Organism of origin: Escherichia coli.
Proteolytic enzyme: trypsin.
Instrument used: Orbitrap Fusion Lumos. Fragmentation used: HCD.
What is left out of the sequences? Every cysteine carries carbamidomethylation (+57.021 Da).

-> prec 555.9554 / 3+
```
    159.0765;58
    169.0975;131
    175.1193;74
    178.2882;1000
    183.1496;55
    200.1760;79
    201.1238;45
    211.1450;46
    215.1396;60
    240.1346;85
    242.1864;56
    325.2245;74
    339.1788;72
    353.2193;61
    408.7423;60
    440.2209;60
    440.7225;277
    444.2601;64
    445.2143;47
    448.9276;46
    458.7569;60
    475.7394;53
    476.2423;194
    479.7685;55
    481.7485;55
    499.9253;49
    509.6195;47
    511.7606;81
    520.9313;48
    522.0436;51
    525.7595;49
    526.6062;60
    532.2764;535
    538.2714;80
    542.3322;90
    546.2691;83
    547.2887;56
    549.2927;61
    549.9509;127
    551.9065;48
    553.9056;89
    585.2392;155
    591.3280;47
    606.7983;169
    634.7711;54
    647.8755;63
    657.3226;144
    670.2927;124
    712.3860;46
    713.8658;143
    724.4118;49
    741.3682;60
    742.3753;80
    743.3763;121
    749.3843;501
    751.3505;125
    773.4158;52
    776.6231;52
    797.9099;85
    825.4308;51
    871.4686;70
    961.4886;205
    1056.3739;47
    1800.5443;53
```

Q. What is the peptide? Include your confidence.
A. APAITHNPLSDHHQK [99%]

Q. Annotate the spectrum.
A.
- 169.10: b2
- 240.13: b3
- 325.22: a4
- 353.22: b4
- 476.24: y12 3+
- 499.93: y13 3+
- 532.28: y14 3+
- 538.27: y9 2+
- 549.29: y4
- 549.95: precursor-H2O 3+
- 591.33: b6
- 606.80: y10 2+
- 657.32: y11 2+
- 713.87: y12 2+
- 749.38: y13 2+
- 751.35: y6
- 797.91: y14 2+
- 961.49: y8